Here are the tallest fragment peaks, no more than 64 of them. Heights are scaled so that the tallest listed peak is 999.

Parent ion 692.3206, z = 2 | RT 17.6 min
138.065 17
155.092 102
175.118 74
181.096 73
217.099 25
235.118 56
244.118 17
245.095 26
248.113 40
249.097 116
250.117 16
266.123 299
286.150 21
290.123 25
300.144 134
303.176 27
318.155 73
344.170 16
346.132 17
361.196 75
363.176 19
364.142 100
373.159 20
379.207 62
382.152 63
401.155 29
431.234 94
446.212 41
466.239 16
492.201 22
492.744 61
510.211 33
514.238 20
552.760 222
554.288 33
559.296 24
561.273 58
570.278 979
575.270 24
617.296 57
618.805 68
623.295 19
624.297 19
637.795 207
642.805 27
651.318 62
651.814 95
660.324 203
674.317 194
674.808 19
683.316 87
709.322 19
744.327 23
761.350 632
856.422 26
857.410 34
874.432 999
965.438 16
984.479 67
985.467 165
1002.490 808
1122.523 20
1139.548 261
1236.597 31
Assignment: M[Oxidation]PHQLSGGEQQR
Confidence: 0.99
Lower-ranked matches: -
Precursor error: -6.8 ppm
Bonds covered: 10 of 11
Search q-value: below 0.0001
Organism: Flavobacterium johnsoniae
Measured neutral mass: 1382.627 Da
Interpreted peaks:
175.118 → y1
181.096 → b2-CH4SO
217.099 → a2
235.118 → int. PH
245.095 → b2
266.123 → int. HQ
286.150 → y2-NH3
303.176 → y2
318.155 → b3-CH4SO
363.176 → int. PHQ
364.142 → b3-H2O
379.207 → int. HQL
382.152 → b3
431.234 → y3
446.212 → b4-CH4SO
466.239 → int. HQLS
492.201 → b4-H2O
492.744 → y9-H2O(2+)
510.211 → b4
559.296 → b5-CH4SO
561.273 → y10-H2O(2+)
570.278 → y10(2+)
617.296 → y5
618.805 → y11(2+)
623.295 → b5
660.324 → precursor-CH4SO(2+)
674.317 → y6
683.316 → precursor-H2O(2+)
744.327 → y7-NH3
761.350 → y7
856.422 → y8-H2O
857.410 → y8-NH3
874.432 → y8
984.479 → y9-H2O
985.467 → y9-NH3
1002.490 → y9
1122.523 → y10-NH3
1139.548 → y10
1236.597 → y11

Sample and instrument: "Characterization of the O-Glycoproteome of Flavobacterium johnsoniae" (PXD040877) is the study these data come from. The sample analysed here came from Flavobacterium johnsoniae UW101. Sample conditions: strain: UW101; material: soluble fraction; extract: SDS-PAGE gel bands, trypsin digest. Protease used: trypsin. Measurements were performed with Orbitrap Fusion Lumos as the instrument.